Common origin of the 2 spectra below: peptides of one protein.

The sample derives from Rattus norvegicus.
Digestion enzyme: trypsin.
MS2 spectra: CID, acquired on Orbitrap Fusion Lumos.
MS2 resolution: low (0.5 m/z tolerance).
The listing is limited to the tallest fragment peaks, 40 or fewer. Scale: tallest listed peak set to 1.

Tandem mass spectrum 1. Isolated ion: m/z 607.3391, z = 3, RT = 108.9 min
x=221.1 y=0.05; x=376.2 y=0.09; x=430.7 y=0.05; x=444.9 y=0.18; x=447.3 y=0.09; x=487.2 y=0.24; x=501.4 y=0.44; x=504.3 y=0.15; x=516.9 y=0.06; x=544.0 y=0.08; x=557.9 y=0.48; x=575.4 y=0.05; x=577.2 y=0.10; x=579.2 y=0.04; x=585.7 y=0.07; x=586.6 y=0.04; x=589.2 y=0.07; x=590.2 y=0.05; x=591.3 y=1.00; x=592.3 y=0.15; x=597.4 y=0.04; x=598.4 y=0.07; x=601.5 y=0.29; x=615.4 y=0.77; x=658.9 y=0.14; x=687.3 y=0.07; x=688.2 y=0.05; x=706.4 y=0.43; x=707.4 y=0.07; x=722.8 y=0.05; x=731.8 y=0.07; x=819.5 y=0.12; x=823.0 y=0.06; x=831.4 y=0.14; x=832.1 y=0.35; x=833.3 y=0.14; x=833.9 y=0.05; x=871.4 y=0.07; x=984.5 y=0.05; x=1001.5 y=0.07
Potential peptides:
1. [TMT6plex]-ERVC[Carbamidomethyl]NLIDSGAK[TMT6plex] (confident)
Annotated peaks: 376.2 (y1), 447.3 (y2), 504.3 (y3), 591.3 (y4), 706.4 (y5), 819.5 (y6), 444.9 (b5++), 1001.5 (b6), 501.4 (b6++), 557.9 (b7++), 615.4 (b8++), 658.9 (b9++), 687.3 (b10++), 597.4 (b3-NH3), 871.4 (b5-NH3), 984.5 (b6-NH3), 487.2 (a2 or y3-NH3), 601.5 (p-H2O+++), 592.3 (y4 isotope), 707.4 (y5 isotope)

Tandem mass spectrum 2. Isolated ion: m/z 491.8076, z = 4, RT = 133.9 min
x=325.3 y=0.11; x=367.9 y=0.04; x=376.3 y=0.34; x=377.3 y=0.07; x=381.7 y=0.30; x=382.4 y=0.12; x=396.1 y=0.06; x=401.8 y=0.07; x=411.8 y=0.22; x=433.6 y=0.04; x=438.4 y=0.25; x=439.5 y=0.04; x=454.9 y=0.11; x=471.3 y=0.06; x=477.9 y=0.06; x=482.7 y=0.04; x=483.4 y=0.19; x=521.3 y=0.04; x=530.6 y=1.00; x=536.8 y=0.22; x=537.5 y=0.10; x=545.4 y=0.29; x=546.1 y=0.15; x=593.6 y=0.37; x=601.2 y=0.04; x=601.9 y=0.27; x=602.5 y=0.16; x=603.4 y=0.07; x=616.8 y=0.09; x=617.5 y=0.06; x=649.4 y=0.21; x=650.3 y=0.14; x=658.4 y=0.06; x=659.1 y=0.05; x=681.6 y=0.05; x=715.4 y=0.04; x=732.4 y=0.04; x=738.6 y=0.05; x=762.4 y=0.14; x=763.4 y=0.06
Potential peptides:
1. [TMT6plex]-YQQLIK[TMT6plex]ENLK[TMT6plex] (confident)
Annotated peaks: 376.3 (y1), 732.4 (y4), 545.4 (y5++), 601.9 (y6++), 658.4 (y7++), 521.3 (b2), 649.4 (b3), 762.4 (b4), 438.4 (b5++), 616.8 (b6++), 681.6 (b7++), 738.6 (b8++), 715.4 (y4-NH3), 377.3 (y1 isotope), 763.4 (b4 isotope)

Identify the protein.
Methylmalonate-semialdehyde/malonate-semialdehyde dehydrogenase [acylating], mitochondrial (Aldh6a1, Q02253).

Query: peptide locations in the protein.
YQQLIKENLK (108-117), ERVCNLIDSGAK (365-376).

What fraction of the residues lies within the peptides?
Of the 535 residues in the protein, the peptides cover 22, or 4%.